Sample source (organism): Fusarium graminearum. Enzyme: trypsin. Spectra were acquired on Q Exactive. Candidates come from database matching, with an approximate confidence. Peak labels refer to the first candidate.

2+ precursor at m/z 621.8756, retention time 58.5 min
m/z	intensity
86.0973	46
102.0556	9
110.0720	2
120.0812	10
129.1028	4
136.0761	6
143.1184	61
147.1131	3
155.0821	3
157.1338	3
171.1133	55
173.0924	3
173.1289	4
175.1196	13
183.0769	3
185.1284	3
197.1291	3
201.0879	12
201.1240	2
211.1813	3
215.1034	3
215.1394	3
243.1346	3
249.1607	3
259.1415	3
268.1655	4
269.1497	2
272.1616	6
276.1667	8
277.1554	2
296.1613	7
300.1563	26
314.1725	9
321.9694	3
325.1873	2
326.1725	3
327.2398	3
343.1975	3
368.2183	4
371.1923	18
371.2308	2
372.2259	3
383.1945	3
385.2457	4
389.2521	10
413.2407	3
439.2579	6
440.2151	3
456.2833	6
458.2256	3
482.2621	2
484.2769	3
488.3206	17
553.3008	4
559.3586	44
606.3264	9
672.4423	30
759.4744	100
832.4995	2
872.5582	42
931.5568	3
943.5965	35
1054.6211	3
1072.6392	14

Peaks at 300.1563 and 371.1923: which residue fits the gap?
The peaks are 71.0360 apart, matching alanine (A) with residue mass 71.0371.

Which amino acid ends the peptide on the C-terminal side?
That is arginine (R).

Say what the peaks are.
- 759.4744: y7
- 143.1184: a2
- 171.1133: b2
- 86.0973: imm(L/I)
- 559.3586: y5
- 872.5582: y8
- 943.5965: y9
- 672.4423: y6
- 300.1563: b3
- 371.1923: b4
- 488.3206: y4
- 1072.6392: y10
- 175.1196: y1
- 201.0879: int EA
- 389.2521: y3
- 314.1725: int LEA
- 102.0556: imm(E)
- 276.1667: y2
- 296.1613: int LEA-H2O
- 272.1616: a3
- 456.2833: a5
- 553.3008: b6-H2O
- 173.1289: int LS-CO
- 385.2457: int ALSI
- 183.0769: int EA-H2O
- 185.1284: int AL
- 259.1415: y2-NH3
- 343.1975: a4
- 484.2769: b5
- 215.1394: int LT
- 372.2259: y3-NH3
- 1054.6211: y10-H2O
- 173.0924: int EA-CO
- 197.1291: int LT-H2O
- 243.1346: int LE
- 157.1338: int AL-CO
- 371.2308: int SIAV
- 201.1240: int LS

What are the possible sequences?
#1 GLEALSIAVLTR: confident

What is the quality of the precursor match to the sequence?
The computed m/z is 621.8744; the error is therefore +1.9 ppm.

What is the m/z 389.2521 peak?
m/z 389.2521, ion y3, the last 3 residues (LTR), charge 1+.

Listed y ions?
y1, y2, y3, y4, y5, y6, y7, y8, y9 and y10.